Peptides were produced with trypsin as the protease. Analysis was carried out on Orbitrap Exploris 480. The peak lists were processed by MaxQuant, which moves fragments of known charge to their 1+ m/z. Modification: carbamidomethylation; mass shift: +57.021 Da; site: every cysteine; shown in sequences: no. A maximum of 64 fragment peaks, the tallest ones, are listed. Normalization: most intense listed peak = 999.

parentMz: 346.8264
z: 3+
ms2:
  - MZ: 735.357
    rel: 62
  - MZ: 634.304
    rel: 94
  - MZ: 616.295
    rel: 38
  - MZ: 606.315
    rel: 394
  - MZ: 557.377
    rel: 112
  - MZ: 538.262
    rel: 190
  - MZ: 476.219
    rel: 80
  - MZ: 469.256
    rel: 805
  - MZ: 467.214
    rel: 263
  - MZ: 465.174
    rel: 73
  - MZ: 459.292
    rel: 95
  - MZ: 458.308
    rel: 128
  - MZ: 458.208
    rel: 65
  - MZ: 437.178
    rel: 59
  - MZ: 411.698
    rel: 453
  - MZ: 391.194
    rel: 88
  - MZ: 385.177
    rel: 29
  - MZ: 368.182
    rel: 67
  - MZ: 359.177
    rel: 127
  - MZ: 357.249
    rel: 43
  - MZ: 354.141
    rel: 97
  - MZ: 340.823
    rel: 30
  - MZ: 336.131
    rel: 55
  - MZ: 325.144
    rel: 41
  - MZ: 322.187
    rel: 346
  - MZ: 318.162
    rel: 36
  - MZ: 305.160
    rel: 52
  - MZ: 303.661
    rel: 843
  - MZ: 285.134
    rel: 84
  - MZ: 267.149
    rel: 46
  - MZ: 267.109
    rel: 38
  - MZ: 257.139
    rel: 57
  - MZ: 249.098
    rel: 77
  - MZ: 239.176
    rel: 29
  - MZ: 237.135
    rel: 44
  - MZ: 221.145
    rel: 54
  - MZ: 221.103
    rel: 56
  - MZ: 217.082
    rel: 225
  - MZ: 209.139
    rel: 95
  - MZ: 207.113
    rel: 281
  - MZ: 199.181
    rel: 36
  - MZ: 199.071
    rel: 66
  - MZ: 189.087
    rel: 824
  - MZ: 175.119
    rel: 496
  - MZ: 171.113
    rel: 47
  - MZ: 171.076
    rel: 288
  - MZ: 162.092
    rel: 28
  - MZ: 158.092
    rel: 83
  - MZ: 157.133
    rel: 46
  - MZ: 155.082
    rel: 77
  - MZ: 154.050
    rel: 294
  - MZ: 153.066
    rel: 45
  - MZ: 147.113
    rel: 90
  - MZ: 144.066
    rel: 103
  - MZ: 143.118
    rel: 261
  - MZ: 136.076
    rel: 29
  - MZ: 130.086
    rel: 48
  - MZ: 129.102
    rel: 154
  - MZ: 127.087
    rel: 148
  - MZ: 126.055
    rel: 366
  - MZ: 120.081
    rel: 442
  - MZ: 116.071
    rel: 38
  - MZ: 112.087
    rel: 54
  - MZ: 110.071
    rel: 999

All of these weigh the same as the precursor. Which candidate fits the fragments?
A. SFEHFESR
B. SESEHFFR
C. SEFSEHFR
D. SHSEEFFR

B (SESEHFFR).

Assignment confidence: very strong
Peak labels: 175.119: y1; 322.187: y2; 469.256: y3; 606.315: y4; 303.661: y4^2; 735.357: y5; 368.182: y5^2; 411.698: y6^2; 476.219: y7^2; 217.082: b2; 158.092: y1-17; 305.160: y2-17; 359.177: y5-18^2; 467.214: y7-18^2; 199.071: b2-18; 189.087: a2; 340.823: precursor-18^3; 249.098: int. EH-18; 257.139: int. HF-28; 267.109: int. EH; 285.134: int. HF; 336.131: int. SEH-18; 354.141: int. SEH; 110.071: immonium H; 112.087: immonium R-17; 120.081: immonium F